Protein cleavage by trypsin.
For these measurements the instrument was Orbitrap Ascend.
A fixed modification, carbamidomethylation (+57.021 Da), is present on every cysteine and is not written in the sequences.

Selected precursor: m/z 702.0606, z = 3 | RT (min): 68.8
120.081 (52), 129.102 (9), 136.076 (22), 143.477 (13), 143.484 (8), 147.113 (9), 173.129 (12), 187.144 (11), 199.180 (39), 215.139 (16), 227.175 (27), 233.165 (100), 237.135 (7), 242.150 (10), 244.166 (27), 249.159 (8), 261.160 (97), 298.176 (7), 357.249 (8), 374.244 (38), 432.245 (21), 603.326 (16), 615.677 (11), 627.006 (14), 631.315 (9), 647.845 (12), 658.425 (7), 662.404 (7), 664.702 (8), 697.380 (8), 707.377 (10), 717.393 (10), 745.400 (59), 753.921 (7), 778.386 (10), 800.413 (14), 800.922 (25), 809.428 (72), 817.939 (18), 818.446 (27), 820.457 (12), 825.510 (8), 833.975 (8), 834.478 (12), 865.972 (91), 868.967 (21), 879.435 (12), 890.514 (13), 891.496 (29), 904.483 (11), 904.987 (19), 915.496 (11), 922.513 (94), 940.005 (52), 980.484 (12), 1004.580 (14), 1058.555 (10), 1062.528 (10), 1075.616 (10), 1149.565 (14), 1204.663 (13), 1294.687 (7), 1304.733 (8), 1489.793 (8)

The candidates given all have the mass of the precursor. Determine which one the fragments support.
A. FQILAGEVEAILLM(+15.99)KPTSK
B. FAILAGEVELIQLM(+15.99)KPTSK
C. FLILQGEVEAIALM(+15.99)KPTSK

Chosen: C (FLILQGEVEAIALM(+15.99)KPTSK). Ion types: b and y; matched: 5 for A, 4 for B and 15 for C.

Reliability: 99%
Identified fragments: 120.081 immonium F; 129.102 y1-H2O; 147.113 y1; 199.180 LI-CO internal; 227.175 LI internal; 233.165 a2; 242.150 LQ internal; 261.160 b2; 374.244 b3; 432.245 y4; 707.377 y6; 745.400 y14(2+); 800.922 y15-NH3(2+); 809.428 y15(2+); 820.457 y7; 833.975 y16-CH4SO(2+); 834.478 y16-CH4SO(2+) iso1; 865.972 y16(2+); 890.514 y17-CH4SO(2+); 891.496 y8; 922.513 y17(2+); 1004.580 y9; 1075.616 y10; 1204.663 y11; 1489.793 y14